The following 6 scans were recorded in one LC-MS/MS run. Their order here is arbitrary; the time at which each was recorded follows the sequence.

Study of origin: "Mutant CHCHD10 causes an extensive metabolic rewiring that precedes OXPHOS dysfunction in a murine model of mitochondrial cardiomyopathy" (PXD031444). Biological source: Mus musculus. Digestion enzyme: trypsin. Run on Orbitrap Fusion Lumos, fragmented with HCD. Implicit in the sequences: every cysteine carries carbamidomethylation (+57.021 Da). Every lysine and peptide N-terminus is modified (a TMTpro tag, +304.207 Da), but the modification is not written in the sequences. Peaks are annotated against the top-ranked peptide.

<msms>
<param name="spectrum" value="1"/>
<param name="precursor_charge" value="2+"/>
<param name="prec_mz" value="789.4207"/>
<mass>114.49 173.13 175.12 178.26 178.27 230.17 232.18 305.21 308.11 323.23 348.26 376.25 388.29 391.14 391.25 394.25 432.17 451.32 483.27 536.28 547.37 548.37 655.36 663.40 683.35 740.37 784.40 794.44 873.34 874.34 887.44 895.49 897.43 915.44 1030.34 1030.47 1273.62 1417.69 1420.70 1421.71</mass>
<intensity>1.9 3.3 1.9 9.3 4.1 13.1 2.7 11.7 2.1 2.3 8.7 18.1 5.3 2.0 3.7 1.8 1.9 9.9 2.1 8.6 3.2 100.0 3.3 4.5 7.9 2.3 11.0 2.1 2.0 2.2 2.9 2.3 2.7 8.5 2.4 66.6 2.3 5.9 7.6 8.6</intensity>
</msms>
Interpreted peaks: y1+ +K = 451.32, y2+ +P = 548.37, y3+ +D = 663.40, y4+ +M = 794.44, y5+ +T = 895.49, b1+ +A = 376.25, b2+ +C = 536.28, b3+ +F = 683.35, b4+ +T = 784.40, b5+ +M = 915.44, b6+ +D = 1030.47, b5-H2O+ = 897.43, a1+ = 348.26, a3+ = 655.36, a5+ = 887.44, int CF = 308.11, tag ion = 305.21
Top hit: ACFTMDPK
Certainty: 0.99
RT (min): 51.7

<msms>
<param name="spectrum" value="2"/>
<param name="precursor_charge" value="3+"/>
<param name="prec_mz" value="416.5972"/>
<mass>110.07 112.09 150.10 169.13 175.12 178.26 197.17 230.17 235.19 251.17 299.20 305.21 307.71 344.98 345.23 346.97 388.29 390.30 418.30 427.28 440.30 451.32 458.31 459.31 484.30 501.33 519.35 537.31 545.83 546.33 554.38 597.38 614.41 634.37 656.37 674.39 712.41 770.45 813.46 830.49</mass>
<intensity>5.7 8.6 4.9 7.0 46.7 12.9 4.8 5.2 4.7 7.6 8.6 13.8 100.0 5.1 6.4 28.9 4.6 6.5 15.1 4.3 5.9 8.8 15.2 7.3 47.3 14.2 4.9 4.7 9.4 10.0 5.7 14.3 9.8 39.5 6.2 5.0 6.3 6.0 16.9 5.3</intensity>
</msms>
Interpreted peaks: y1+ +R = 175.12, y4+ +GIR = 501.33, y4++ = 251.17, y5+ +I = 614.41, y5++ = 307.71, y7+ +TD = 830.49, b1+ +L = 418.30, b2+ +T = 519.35, b3+ +D = 634.37, y3-NH3+ = 427.28, y4-NH3+ = 484.30, y5-NH3+ = 597.38, y5-NH3++ = 299.20, y6-NH3+ = 712.41, y7-NH3+ = 813.46, a1+ = 390.30, int IGIR = 440.30, imm(R-NH3) = 112.09, tag ion = 305.21
Top hit: LTDIGIRR
Certainty: 0.99
RT (min): 39.9

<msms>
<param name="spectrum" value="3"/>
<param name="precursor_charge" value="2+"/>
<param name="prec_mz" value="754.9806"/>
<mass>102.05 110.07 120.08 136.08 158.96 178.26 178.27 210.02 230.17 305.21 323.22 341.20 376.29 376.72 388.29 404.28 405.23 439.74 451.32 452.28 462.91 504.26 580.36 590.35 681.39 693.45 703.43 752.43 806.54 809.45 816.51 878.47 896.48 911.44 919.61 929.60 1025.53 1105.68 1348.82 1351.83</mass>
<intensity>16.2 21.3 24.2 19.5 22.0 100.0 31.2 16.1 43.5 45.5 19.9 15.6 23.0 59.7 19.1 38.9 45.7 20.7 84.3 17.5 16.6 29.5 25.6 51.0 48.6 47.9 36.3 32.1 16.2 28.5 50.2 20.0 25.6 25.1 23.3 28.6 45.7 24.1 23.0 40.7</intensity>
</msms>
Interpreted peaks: y1+ +K = 451.32, y2+ +E = 580.36, y3+ +L = 693.45, y4+ +I = 806.54, y5+ +L = 919.61, y7+ +AD = 1105.68, b1+ +V = 404.28, b3+ +AD = 590.35, b4+ +L = 703.43, b5+ +I = 816.51, b6+ +L = 929.60, a1+ = 376.29, imm(E) = 102.05, tag ion = 305.21
Top hit: VADLILEK
Certainty: 0.99
RT (min): 81.8

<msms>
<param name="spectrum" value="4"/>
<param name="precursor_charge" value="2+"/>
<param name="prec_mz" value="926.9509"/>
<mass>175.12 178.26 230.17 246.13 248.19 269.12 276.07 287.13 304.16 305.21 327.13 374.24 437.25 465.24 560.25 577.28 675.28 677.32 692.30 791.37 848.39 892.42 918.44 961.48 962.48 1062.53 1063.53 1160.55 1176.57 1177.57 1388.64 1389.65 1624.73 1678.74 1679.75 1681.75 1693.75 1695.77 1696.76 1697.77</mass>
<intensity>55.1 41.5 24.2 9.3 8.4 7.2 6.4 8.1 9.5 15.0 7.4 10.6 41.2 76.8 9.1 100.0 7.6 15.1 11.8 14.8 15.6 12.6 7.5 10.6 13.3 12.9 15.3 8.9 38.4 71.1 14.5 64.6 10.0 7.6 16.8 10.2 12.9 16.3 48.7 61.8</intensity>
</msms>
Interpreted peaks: y1+ +R = 175.12, y2+ +E = 304.16, y4+ +CI = 577.28, y5+ +D = 692.30, y7+ +GV = 848.39, y8+ +L = 961.48, y10+ +NT = 1176.57, y12+ +PD = 1388.64, b1+ +C = 465.24, b3+ +PD = 677.32, b4+ +N = 791.37, b5+ +T = 892.42, b7+ +LG = 1062.53, y2-NH3+ = 287.13, y4-NH3+ = 560.25, y5-NH3+ = 675.28, a1+ = 437.25, int DC = 276.07, int PDN = 327.13, tag ion = 305.21, b7+ iso1 = 1063.53
Top hit: CPDNTLGVDCIER
Certainty: 0.99
RT (min): 45.0

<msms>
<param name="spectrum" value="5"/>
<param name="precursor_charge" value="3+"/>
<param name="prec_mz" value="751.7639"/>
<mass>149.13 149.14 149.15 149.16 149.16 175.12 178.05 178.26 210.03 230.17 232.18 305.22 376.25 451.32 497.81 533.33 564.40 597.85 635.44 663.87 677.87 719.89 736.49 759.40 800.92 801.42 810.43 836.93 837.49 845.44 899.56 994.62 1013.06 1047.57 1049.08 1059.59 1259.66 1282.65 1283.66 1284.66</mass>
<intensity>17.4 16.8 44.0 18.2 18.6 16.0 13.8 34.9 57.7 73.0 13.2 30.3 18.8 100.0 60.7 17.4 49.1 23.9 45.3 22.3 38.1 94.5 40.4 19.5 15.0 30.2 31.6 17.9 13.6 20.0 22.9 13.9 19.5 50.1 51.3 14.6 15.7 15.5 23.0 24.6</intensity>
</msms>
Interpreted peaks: y1+ +K = 451.32, y2+ +L = 564.40, y3+ +A = 635.44, y4+ +T = 736.49, y5+ +Y = 899.56, y6+ +C = 1059.59, y8+ +AE = 1259.66, b1+ +A = 376.25, b4+ +KAD = 994.62, b4++ = 497.81, b5++ +A = 533.33, b6++ +E = 597.85, b7++ +C = 677.87, b8++ +Y = 759.40, b10++ +TA = 845.44, b9-H2O++ = 800.92, b9-NH3++ = 801.42, b10-NH3++ = 836.93, tag ion = 305.22
Top hit: AKADAECYTALK
Certainty: 0.99
RT (min): 46.9

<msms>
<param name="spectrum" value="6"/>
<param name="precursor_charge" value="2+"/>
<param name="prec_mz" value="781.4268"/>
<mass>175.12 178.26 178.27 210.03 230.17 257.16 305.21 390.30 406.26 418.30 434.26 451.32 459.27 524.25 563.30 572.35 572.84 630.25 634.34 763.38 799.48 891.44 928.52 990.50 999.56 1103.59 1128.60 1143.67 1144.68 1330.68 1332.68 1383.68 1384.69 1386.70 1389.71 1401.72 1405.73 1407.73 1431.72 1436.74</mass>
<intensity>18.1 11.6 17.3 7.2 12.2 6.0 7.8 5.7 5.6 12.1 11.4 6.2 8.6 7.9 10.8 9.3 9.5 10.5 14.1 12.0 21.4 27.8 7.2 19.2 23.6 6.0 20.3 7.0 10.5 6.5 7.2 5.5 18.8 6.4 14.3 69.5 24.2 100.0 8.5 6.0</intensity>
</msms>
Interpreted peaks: y1+ +R = 175.12, y4+ +GQV = 459.27, y5+ +I = 572.35, y7+ +QV = 799.48, y8+ +E = 928.52, y9+ +A = 999.56, y10+ +E = 1128.60, b1+ +E = 434.26, b2+ +E = 563.30, b3+ +A = 634.34, b4+ +E = 763.38, b5+ +Q = 891.44, b6+ +V = 990.50, b7+ +I = 1103.59, y2-NH3+ = 257.16, a1+ = 406.26, tag ion = 305.21
Top hit: EEAEQVIGQVR
Certainty: 0.99
RT (min): 46.0